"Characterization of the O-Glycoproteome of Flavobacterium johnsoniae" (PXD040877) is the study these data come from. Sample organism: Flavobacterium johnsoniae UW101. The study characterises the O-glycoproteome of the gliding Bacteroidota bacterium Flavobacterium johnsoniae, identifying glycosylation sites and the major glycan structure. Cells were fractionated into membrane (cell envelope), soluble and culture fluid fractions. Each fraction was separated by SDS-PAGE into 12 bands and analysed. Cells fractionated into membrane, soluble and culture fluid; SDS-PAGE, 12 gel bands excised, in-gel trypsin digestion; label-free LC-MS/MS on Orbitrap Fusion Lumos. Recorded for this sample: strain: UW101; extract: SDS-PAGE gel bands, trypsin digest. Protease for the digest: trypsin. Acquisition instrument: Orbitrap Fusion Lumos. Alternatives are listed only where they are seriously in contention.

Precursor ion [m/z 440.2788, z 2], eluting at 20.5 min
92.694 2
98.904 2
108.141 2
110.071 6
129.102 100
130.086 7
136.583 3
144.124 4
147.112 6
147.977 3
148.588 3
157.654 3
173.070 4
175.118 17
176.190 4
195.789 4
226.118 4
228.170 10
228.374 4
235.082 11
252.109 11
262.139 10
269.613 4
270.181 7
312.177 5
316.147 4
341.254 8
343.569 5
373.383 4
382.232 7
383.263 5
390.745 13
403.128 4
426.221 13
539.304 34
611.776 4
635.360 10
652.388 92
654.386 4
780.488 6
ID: VKLLNHR [99%]
Mods: none; Chemical formula: C39H70N14O9; Precursor mass error: -2.2 ppm; Cleavages seen: 6 of 6; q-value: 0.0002; Protein: Hydrolase (Fjoh_2443, A5FH41); Species: Flavobacterium johnsoniae
Interpreted peaks:
- immonium H, 110.071
- y1, 175.118
- b2, 228.170
- int NH, 252.109
- y2, 312.177
- b3, 341.254
- y6-NH3++, 382.232
- y6++, 390.745
- y3, 426.221
- y4, 539.304
- y5-NH3, 635.360
- y5, 652.388
- y6, 780.488